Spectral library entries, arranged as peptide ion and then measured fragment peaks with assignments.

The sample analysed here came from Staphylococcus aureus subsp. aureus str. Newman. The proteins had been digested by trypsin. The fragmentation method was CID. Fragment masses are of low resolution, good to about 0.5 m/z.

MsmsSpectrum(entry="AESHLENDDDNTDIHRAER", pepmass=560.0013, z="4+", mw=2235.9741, mz=np.array([175.1, 201.1, 244.1, 245.1, 246.1, 254.1, 272.2, 348.1, 359.2, 367.2, 371.3, 372.2, 391.3, 409.6, 428.2, 439.6, 448.1, 448.8, 480.3, 495.3, 497.4, 498.3, 499.3, 506.1, 506.9, 510.1, 515.3, 516.3, 520.0, 522.5, 523.4, 524.4, 525.3, 526.3, 527.5, 538.0, 539.4, 541.4, 542.3, 543.4, 544.4, 546.4, 547.0, 547.8, 551.0, 605.1, 613.9, 643.3, 662.5, 667.5, 671.3, 671.9, 673.9, 679.0, 679.8, 711.1, 716.9, 720.1, 722.8, 728.9, 777.0, 781.4, 786.0, 861.5]), intensity=np.array([9, 6, 25, 19, 17, 9, 8, 6, 5, 7, 5, 16, 14, 8, 12, 5, 11, 23, 8, 9, 7, 5, 26, 17, 7, 6, 18, 8, 5, 5, 5, 23, 9, 6, 5, 8, 5, 41, 62, 13, 6, 6, 37, 18, 100, 14, 57, 6, 16, 17, 30, 10, 26, 6, 52, 7, 11, 8, 7, 19, 6, 5, 6, 6]), assignment=["y1", "b2", "", "", "", "", "", "", "", "", "", "", "b7++ or y6++", "", "", "", "", "b8++ or y7++", "", "", "", "", "y8++", "b9++", "", "", "", "", "", "", "", "y13+++", "", "", "", "", "", "", "", "", "", "", "", "", "", "", "y10++", "", "b12-H2O++ or y11-H2O++", "b6", "y11++ or b12++", "", "", "", "y17+++", "", "", "", "", "b13++ or y12++", "", "", "", ""])
Match confidence: 0.99

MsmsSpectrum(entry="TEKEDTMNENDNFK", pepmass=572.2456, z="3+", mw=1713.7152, mz=np.array([231.1, 328.3, 371.2, 380.2, 404.3, 409.3, 418.3, 422.8, 432.0, 440.7, 457.4, 466.6, 475.3, 497.8, 499.1, 506.1, 523.3, 528.4, 530.8, 531.4, 536.7, 539.7, 540.5, 544.6, 545.6, 547.3, 549.5, 550.5, 551.6, 554.2, 555.1, 557.0, 560.6, 563.0, 563.8, 588.4, 637.3, 686.4, 700.5, 702.7, 704.3, 715.4, 716.5, 720.4, 734.5, 742.9, 748.5, 749.5, 757.6, 766.4, 767.4, 776.1, 776.9, 783.8, 799.2, 807.9, 814.5, 815.5, 817.4, 820.8, 835.3, 863.4, 880.4, 881.5]), intensity=np.array([9, 8, 9, 12, 23, 14, 10, 10, 13, 30, 8, 25, 22, 9, 7, 16, 18, 8, 15, 7, 49, 23, 12, 8, 8, 23, 9, 10, 15, 58, 35, 25, 100, 65, 12, 8, 51, 9, 10, 8, 30, 11, 11, 10, 21, 46, 26, 11, 53, 39, 14, 16, 9, 7, 10, 30, 11, 21, 9, 11, 32, 15, 61, 11]), assignment=["b2", "", "", "", "", "", "b7++", "", "", "y7++", "", "", "b8++", "", "", "", "y4", "", "", "", "", "b9++", "", "", "", "", "", "", "", "", "", "", "", "", "", "", "y5", "", "", "", "b6", "", "", "", "", "y12++", "", "", "", "y6", "y6 13C", "", "", "", "", "", "", "", "", "", "b7", "", "y7", "y7 13C"])
Match confidence: 0.99